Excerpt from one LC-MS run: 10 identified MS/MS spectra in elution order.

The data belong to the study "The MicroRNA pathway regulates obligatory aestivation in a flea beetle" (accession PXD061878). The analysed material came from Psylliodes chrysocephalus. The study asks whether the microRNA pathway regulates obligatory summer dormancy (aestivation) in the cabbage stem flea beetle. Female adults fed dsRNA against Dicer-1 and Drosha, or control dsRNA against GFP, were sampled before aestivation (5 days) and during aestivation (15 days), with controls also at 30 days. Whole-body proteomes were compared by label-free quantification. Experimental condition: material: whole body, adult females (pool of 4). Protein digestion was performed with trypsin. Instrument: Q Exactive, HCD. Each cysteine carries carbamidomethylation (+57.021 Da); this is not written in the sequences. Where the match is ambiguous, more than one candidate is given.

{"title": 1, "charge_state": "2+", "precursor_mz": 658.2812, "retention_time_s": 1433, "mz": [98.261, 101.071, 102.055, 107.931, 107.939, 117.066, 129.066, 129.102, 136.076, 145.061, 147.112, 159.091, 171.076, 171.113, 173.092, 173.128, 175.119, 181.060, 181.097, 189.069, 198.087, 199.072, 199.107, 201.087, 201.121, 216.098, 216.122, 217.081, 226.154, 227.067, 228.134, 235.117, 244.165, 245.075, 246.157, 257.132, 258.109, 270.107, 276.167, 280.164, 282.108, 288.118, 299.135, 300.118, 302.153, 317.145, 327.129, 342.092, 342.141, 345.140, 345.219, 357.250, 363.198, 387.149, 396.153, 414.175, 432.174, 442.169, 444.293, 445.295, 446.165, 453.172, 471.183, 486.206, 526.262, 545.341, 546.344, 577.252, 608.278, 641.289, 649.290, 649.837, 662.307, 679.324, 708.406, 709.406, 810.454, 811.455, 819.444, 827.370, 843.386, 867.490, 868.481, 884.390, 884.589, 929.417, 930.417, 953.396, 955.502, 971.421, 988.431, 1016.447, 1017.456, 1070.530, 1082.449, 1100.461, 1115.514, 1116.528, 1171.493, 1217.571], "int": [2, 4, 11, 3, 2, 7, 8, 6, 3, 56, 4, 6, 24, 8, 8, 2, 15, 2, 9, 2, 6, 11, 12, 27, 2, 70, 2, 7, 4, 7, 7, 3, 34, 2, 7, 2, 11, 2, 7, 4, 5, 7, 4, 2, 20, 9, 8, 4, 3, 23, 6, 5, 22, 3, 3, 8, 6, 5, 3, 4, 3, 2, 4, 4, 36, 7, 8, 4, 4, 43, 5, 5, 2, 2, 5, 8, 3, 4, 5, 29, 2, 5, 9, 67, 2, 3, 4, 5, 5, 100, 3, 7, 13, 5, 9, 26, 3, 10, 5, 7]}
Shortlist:
- SGAESGWDYSTR: 0.99
Elemental formula: C55H78N16O22; Theoretical neutral mass: 1314.5477 Da; Matched intensity: 64%; Taxon: Psylliodes chrysocephalus; Residues whose order the peaks leave open: S1-G2
Labelled peaks: 101.071 GA-CO internal; 102.055 immonium E; 117.066 a2; 129.066 GA internal; 136.076 immonium Y; 145.061 b2; 159.091 immonium W; 173.092 AE-CO internal; 175.119 y1; 198.087 b3-H2O; 199.072 ES-H2O internal; 201.087 AE internal; 216.098 b3; 217.081 ES internal; 258.109 GAE internal; 270.107 AES-H2O internal; 276.167 y2; 288.118 AES internal; 317.145 a4; 327.129 b4-H2O; 345.140 b4; 363.198 y3; 432.174 b5; 446.165 SGWD internal; 471.183 b6-H2O; 526.262 y4; 577.252 y10-H2O 2+; 641.289 y5; 827.370 y6; 884.390 y7; 971.421 y8; 1082.449 y9-H2O; 1100.461 y9; 1171.493 y10

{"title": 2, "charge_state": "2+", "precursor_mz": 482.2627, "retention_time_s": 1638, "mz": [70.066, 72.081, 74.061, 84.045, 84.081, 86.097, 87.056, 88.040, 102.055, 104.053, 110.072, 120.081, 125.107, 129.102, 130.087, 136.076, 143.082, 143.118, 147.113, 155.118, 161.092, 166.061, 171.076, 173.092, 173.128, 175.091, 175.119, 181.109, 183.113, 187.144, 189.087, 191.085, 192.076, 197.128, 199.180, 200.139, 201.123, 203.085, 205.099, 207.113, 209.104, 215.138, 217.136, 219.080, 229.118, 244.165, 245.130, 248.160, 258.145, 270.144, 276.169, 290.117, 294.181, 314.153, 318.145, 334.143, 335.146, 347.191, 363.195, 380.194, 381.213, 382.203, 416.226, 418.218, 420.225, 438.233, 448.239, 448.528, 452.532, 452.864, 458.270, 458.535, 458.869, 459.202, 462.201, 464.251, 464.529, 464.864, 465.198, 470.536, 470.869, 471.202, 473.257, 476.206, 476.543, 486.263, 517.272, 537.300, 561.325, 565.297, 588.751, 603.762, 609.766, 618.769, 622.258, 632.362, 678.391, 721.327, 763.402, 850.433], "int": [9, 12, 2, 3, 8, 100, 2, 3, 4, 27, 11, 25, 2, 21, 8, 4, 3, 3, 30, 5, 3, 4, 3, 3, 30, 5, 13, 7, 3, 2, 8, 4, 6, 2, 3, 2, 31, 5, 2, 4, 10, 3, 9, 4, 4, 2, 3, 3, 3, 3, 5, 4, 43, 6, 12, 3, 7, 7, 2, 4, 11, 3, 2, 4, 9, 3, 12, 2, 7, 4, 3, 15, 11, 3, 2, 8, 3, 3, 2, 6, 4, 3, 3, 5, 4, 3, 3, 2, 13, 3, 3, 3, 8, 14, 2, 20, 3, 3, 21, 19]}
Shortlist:
- LSMALTAEK: 0.99
Elemental formula: C41H74N10O14S; Theoretical neutral mass: 962.5107 Da; Matched intensity: 50%; Taxon: Psylliodes chrysocephalus; Residues whose order the peaks leave open: A7-E8
Labelled peaks: 74.061 immonium T; 84.045 immonium E-H2O; 84.081 immonium K-NH3; 86.097 immonium L/I; 102.055 immonium E; 104.053 immonium M; 129.102 y1-H2O; 130.087 y1-NH3; 147.113 y1; 173.092 TA internal; 173.128 a2; 175.091 MA-CO internal; 183.113 b2-H2O; 187.144 LT-CO internal; 191.085 SM-CO internal; 197.128 LT-H2O internal; 201.123 b2; 203.085 MA internal; 215.138 LT internal; 219.080 SM internal; 258.145 y2-H2O; 290.117 SMA internal; 314.153 b3-H2O; 347.191 y3; 382.203 y7 2+; 448.239 y4; 473.257 precursor-H2O 2+; 561.325 y5; 632.362 y6; 763.402 y7; 850.433 y8

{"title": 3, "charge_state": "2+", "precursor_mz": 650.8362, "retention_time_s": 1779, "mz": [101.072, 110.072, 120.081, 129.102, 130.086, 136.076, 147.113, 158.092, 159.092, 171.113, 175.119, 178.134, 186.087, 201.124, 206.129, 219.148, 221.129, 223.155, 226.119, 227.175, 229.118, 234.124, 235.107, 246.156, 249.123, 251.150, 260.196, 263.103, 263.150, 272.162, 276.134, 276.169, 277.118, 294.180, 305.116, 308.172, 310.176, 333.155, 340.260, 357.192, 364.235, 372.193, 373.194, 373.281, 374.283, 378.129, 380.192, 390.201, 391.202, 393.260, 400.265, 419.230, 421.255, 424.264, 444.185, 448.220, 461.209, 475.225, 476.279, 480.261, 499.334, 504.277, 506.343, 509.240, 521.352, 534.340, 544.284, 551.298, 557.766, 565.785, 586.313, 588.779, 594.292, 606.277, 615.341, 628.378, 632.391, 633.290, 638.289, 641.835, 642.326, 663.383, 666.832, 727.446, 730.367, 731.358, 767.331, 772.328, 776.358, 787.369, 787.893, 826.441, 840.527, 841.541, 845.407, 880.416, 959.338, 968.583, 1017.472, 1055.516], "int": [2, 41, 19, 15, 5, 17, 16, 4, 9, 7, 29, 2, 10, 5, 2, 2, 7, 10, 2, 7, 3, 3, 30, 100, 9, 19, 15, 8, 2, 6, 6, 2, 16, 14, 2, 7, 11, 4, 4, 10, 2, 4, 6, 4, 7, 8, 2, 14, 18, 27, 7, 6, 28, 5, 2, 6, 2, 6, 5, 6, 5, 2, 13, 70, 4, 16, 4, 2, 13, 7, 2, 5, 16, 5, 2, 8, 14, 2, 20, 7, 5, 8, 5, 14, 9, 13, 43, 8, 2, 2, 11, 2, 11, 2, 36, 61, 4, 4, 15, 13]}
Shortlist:
- LGLHLEYNDAR: 0.99
Elemental formula: C57H89N17O18; Theoretical neutral mass: 1299.6571 Da; Matched intensity: 52%; Taxon: Psylliodes chrysocephalus; Residues whose order the peaks leave open: N8-D9
Labelled peaks: 110.072 immonium H; 136.076 immonium Y; 158.092 y1-NH3; 171.113 b2; 175.119 y1; 223.155 LH-CO internal; 246.156 y2; 251.150 LH internal; 308.172 GLH internal; 364.235 LHL internal; 380.192 HLE internal; 393.260 a4; 421.255 b4; 475.225 y4; 506.343 a5; 509.240 y8 2+; 534.340 b5; 565.785 y9 2+; 594.292 y10 2+; 638.289 y5; 641.835 precursor-H2O 2+; 642.326 precursor-NH3 2+; 663.383 b6; 767.331 y6; 826.441 b7; 880.416 y7; 1017.472 y8; 1055.516 b9

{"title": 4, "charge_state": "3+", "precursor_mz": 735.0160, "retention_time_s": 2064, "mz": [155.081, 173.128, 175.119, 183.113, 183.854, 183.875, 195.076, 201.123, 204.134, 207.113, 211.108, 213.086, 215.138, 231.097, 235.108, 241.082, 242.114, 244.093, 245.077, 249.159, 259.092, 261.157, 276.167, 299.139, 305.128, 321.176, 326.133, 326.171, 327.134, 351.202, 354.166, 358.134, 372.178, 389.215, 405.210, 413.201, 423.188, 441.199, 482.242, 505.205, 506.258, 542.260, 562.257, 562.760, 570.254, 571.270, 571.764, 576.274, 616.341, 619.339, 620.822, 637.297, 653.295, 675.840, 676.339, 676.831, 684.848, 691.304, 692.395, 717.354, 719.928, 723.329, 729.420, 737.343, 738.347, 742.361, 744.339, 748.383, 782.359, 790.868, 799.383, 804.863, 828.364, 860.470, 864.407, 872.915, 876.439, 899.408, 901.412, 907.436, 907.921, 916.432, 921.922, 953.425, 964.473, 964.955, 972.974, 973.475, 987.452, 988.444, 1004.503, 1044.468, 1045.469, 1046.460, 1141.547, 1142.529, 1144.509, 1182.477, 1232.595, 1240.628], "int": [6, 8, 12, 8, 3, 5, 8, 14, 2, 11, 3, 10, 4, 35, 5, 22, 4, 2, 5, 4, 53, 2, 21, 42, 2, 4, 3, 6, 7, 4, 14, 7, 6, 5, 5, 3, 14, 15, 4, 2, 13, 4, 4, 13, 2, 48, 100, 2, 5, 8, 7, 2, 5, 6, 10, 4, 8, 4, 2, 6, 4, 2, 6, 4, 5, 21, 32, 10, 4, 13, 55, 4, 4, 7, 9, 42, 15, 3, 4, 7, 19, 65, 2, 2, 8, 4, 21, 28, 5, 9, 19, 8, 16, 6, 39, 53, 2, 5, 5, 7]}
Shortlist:
- EELSFNDQVHQQELTETR: 0.99
Elemental formula: C92H143N27O36; Theoretical neutral mass: 2202.0189 Da; Matched intensity: 52%; Taxon: Psylliodes chrysocephalus; Residues whose order the peaks leave open: V9-H10
Labelled peaks: 173.128 LS-CO internal; 175.119 y1; 183.113 LS-H2O internal; 201.123 LS internal; 207.113 SF-CO internal; 215.138 LT internal; 231.097 a2; 235.108 SF internal; 241.082 b2-H2O; 244.093 DQ internal; 259.092 b2; 276.167 y2; 354.166 b3-H2O; 358.134 NDQ internal; 372.178 b3; 405.210 y3; 441.199 b4-H2O; 505.205 FNDQ internal; 506.258 y4; 619.339 y5; 620.822 y10 2+; 675.840 y11-H2O 2+; 676.339 y11-NH3 2+; 684.848 y11 2+; 742.361 y12 2+; 748.383 y6; 790.868 y13-NH3 2+; 799.383 y13 2+; 864.407 y14-NH3 2+; 872.915 y14 2+; 876.439 y7; 907.436 y15-H2O 2+; 907.921 y15-NH3 2+; 916.432 y15 2+; 972.974 y16 2+; 973.475 y16 2+ isotope; 1004.503 y8; 1044.468 b9-H2O; 1240.628 y10

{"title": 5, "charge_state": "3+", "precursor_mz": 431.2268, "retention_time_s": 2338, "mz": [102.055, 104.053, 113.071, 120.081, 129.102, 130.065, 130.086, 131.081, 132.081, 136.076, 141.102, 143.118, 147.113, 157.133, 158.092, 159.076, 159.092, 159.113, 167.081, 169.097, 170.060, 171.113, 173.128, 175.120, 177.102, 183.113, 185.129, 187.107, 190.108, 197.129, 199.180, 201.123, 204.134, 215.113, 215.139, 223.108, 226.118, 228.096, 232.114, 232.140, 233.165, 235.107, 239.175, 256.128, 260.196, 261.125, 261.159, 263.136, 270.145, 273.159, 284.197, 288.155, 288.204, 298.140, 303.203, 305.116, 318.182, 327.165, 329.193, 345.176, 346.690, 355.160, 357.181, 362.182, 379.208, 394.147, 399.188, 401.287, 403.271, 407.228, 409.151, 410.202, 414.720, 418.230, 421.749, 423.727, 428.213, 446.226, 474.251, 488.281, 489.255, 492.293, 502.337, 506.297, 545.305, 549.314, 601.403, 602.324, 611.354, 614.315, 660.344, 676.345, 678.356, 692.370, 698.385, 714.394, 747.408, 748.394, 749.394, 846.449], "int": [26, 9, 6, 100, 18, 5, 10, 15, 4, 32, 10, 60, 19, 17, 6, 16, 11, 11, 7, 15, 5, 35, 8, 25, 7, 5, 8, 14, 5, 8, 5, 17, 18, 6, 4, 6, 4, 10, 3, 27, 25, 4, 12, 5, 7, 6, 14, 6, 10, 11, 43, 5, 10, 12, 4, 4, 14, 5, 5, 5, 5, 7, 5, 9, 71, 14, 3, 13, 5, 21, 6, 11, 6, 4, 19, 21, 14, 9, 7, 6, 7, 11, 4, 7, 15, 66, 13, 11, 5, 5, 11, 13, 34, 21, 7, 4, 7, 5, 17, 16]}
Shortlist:
- ASSVTPAEGLFGR: 0.99
Elemental formula: C56H90N16O19; Theoretical neutral mass: 1290.6568 Da; Matched intensity: 44%; Taxon: Psylliodes chrysocephalus; Residues whose order the peaks leave open: A1-S2, S3-V4
Labelled peaks: 102.055 immonium E; 120.081 immonium F; 131.081 a2; 158.092 y1-NH3; 159.076 b2; 175.120 y1; 190.108 y3 2+; 215.113 y2-NH3; 228.096 b3-H2O; 232.140 y2; 270.145 TPA internal; 288.155 SVT internal; 298.140 PAE internal; 318.182 GLF internal; 327.165 b4-H2O; 345.176 b4; 355.160 PAEG internal; 362.182 y3-NH3; 379.208 y3; 399.188 TPAE internal; 414.720 y8-H2O 2+; 418.230 a5; 423.727 y8 2+; 428.213 b5-H2O; 446.226 b5; 474.251 y9 2+; 492.293 y4; 549.314 y5; 614.315 b7; 660.344 y6-H2O; 678.356 y6; 749.394 y7; 846.449 y8

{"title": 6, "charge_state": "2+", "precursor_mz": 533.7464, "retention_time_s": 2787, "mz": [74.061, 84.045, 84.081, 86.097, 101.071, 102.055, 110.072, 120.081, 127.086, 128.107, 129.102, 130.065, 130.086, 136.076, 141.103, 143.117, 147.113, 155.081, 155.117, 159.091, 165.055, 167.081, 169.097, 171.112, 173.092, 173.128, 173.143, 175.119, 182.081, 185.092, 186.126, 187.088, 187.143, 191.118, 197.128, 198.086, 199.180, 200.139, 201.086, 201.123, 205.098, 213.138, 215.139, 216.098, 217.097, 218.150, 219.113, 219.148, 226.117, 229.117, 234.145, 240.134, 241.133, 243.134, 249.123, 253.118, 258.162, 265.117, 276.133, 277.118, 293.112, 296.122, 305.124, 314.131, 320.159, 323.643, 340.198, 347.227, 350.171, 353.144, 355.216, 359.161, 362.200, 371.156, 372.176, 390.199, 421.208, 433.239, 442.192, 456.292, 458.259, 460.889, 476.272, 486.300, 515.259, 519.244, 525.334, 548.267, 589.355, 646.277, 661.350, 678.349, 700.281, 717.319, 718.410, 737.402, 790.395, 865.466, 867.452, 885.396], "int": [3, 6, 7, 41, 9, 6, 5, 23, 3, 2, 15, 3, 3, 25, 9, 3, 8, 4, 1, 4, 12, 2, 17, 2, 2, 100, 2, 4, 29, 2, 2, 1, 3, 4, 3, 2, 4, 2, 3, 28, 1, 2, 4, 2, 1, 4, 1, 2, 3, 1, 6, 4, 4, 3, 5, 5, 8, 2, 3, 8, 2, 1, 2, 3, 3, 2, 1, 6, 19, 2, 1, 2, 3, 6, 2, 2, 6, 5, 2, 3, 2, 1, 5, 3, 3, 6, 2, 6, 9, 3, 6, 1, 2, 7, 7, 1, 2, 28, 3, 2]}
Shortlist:
- GPTDFQAPAY: 0.99
Elemental formula: C49H67N11O16; Theoretical neutral mass: 1065.4767 Da; Matched intensity: 24%; Taxon: Psylliodes chrysocephalus; Residues whose order the peaks leave open: G1-P2, T3-D4, F5-Q6
Labelled peaks: 74.061 immonium T; 84.045 immonium Q-NH3; 101.071 immonium Q; 120.081 immonium F; 127.086 a2; 136.076 immonium Y; 155.081 b2; 182.081 y1; 240.134 APA internal; 253.118 y2; 350.171 y3; 353.144 b4-H2O; 371.156 b4; 421.208 y4; 646.277 b6; 717.319 b7
Another precursor seems to contribute: TVFEIELSK (2+), giving 147.113 y1; 201.123 b2; 234.145 y2; 347.227 y3; 476.272 y4; 589.355 y5; 865.466 y7

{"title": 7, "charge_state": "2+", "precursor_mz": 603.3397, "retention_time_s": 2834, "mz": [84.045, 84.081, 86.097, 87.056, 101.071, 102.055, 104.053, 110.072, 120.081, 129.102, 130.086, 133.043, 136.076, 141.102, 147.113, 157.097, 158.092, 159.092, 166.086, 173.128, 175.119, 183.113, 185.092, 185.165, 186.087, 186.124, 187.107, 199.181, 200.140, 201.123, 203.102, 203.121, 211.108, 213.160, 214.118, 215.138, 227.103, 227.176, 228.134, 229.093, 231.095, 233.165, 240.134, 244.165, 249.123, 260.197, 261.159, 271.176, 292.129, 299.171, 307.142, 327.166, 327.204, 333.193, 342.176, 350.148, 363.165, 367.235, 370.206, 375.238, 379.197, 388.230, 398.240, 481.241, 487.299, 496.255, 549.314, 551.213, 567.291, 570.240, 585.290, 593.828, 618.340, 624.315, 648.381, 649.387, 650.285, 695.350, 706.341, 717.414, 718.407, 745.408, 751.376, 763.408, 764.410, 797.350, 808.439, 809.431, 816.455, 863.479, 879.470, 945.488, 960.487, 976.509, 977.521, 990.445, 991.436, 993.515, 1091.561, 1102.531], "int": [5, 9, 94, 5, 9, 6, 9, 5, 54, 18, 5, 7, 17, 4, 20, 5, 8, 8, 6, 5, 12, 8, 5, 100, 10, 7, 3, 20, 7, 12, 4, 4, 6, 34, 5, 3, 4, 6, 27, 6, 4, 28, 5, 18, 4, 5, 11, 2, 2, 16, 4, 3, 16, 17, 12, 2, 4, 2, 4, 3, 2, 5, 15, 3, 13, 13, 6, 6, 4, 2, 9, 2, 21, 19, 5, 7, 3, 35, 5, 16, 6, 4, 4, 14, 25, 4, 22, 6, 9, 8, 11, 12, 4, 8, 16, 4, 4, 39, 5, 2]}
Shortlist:
- VINALAGAYWK: 0.99
Elemental formula: C58H88N14O14; Theoretical neutral mass: 1204.6604 Da; Matched intensity: 51%; Taxon: Psylliodes chrysocephalus; Residues whose order the peaks leave open: V1-I2
Labelled peaks: 84.081 immonium K-NH3; 86.097 immonium L/I; 87.056 immonium N; 129.102 y1-H2O; 130.086 y1-NH3; 136.076 immonium Y; 147.113 y1; 158.092 NA-CO internal; 159.092 immonium W; 185.165 a2; 186.087 NA internal; 200.140 IN-CO internal; 213.160 b2; 228.134 IN internal; 292.129 GAY internal; 299.171 INA internal; 327.204 b3; 333.193 y2; 350.148 YW internal; 363.165 AGAY internal; 370.206 NALA internal; 398.240 b4; 496.255 y3; 567.291 y4; 624.315 y5; 695.350 y6; 808.439 y7; 879.470 y8; 993.515 y9

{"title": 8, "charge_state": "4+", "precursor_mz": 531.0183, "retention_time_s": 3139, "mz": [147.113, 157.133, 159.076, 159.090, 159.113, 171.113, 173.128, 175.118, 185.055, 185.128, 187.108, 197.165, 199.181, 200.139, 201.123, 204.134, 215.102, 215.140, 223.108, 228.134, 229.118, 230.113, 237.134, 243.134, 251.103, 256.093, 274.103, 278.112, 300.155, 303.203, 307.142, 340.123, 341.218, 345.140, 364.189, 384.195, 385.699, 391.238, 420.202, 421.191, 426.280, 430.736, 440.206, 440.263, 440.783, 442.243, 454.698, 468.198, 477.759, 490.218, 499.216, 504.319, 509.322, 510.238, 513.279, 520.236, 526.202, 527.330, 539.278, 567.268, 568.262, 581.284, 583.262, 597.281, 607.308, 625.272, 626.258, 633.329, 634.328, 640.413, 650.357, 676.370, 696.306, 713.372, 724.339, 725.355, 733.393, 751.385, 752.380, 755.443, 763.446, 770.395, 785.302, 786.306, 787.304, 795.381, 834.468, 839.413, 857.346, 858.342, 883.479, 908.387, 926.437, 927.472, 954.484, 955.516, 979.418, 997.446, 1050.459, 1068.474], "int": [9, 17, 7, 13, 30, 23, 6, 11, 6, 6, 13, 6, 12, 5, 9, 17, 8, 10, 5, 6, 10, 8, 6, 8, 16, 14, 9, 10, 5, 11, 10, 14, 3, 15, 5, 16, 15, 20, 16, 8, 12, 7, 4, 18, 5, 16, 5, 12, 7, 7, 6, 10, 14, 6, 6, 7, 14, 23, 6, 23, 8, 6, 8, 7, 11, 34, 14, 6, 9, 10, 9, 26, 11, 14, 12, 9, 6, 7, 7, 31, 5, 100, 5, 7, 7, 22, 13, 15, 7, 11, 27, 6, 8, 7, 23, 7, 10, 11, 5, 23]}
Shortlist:
- GISDHWVVDSAAIGSWHVGK: 0.99
Elemental formula: C96H141N27O28; Theoretical neutral mass: 2120.0439 Da; Matched intensity: 34%; Taxon: Psylliodes chrysocephalus; Residues whose order the peaks leave open: G1-I2, S3-W6, V8-S10, S15-W16
Labelled peaks: 147.113 y1; 159.090 immonium W; 171.113 b2; 187.108 y2-NH3; 204.134 y2; 230.113 SAA internal; 256.093 DSA-H2O internal; 274.103 DSA internal; 303.203 y3; 340.123 SDH internal; 345.140 DSAA internal; 385.699 y7 2+; 440.263 y4; 442.243 y8 2+; 468.198 GSWH internal; 477.759 y9 2+; 513.279 y10 2+; 526.202 SDHW internal; 696.306 b6; 713.372 y6; 752.380 y7-H2O; 770.395 y7; 795.381 b7; 883.479 y8

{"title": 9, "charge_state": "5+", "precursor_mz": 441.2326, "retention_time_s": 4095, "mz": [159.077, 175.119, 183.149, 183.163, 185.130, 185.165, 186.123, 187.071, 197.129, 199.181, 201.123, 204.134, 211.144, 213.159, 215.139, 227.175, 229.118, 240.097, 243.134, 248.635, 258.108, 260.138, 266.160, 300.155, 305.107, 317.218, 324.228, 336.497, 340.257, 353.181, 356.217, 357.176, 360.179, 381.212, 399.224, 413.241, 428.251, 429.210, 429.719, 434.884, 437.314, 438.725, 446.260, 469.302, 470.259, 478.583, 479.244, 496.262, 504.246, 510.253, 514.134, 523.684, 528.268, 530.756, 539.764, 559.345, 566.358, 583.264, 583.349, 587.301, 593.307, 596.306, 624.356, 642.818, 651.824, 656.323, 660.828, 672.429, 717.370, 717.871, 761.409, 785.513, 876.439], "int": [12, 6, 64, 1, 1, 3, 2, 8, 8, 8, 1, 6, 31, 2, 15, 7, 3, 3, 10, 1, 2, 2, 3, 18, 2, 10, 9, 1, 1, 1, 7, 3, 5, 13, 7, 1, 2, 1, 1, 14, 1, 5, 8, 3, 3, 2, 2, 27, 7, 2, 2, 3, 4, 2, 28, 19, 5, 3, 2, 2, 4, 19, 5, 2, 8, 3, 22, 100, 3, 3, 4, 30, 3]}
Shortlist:
- DALVEQLIEIAMDHKPSHR: 0.99
Elemental formula: C95H156N28O30S; Theoretical neutral mass: 2201.1263 Da; Matched intensity: 38%; Taxon: Psylliodes chrysocephalus; Residues whose order the peaks leave open: D1-A2, P16-H18
Labelled peaks: 159.077 a2; 175.119 y1; 187.071 b2; 248.635 y4 2+; 300.155 b3; 336.497 y8 3+; 356.217 LIE internal; 357.176 VEQ internal; 360.179 y9 3+; 381.212 y6 2+; 399.224 b4; 413.241 ALVE internal; 429.719 y7-H2O 2+; 438.725 y7 2+; 469.302 LIEI internal; 470.259 LVEQ internal; 478.583 y12 3+; 496.262 y4; 504.246 y8 2+; 510.253 b5-H2O; 528.268 b5; 530.756 y9-H2O 2+; 539.764 y9 2+; 587.301 y10-H2O 2+; 596.306 y10 2+; 624.356 y5; 651.824 y11-H2O 2+; 656.323 b6; 660.828 y11 2+; 717.370 y12 2+; 717.871 y12 2+ isotope; 761.409 y6; 876.439 y7

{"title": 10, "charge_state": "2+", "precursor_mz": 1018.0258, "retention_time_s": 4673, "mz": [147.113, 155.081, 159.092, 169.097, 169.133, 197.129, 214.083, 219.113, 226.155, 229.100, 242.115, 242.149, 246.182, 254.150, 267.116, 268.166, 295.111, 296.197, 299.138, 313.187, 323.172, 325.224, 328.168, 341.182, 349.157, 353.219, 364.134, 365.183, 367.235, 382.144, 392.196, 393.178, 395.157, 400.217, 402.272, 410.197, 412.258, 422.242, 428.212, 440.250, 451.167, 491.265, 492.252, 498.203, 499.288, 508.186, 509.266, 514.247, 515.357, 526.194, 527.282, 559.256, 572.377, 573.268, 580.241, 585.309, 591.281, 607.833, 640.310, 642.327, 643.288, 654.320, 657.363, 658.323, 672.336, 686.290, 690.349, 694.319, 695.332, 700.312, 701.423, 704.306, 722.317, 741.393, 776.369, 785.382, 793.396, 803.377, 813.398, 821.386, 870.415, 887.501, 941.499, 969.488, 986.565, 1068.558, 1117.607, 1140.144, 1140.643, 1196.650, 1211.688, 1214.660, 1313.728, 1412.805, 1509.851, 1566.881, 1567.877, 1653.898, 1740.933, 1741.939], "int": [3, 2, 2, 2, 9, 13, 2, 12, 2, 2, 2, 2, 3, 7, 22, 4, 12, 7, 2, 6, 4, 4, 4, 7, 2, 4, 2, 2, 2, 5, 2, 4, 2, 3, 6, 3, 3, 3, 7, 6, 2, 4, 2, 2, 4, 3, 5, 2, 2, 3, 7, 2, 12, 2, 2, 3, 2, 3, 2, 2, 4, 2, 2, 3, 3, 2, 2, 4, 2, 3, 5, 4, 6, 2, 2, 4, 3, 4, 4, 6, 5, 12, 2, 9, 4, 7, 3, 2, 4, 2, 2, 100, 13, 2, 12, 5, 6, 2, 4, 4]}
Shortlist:
- YMSSGPVVPMVWEGLGVVK: 0.99
Elemental formula: C94H147N21O25S2; Theoretical neutral mass: 2034.0318 Da; Matched intensity: 67%; Taxon: Psylliodes chrysocephalus; Residues whose order the peaks leave open: Y1-M2, G16-V17
Labelled peaks: 147.113 y1; 155.081 GP internal; 159.092 immonium W; 169.133 PV-CO internal; 197.129 PV internal; 229.100 PM internal; 242.115 SGP internal; 246.182 y2; 254.150 GPV internal; 267.116 a2; 295.111 b2; 296.197 PVV internal; 328.168 VPM internal; 341.182 SGPV internal; 353.219 GPVV internal; 364.134 b3-H2O; 382.144 b3; 402.272 y4; 451.167 b4-H2O; 498.203 a5; 508.186 b5-H2O; 514.247 PMVW internal; 515.357 y5; 526.194 b5; 572.377 y6; 607.833 y11 2+; 643.288 PMVWE internal; 657.363 y12 2+; 694.319 a7; 700.312 PMVWEG internal; 701.423 y7; 704.306 b7-H2O; 722.317 b7; 793.396 a8; 803.377 b8-H2O; 821.386 b8; 887.501 y8; 986.565 y9; 1117.607 y10; 1196.650 y11-H2O; 1214.660 y11; 1313.728 y12; 1412.805 y13; 1509.851 y14; 1566.881 y15; 1567.877 y15 isotope; 1653.898 y16; 1740.933 y17; 1741.939 y17 isotope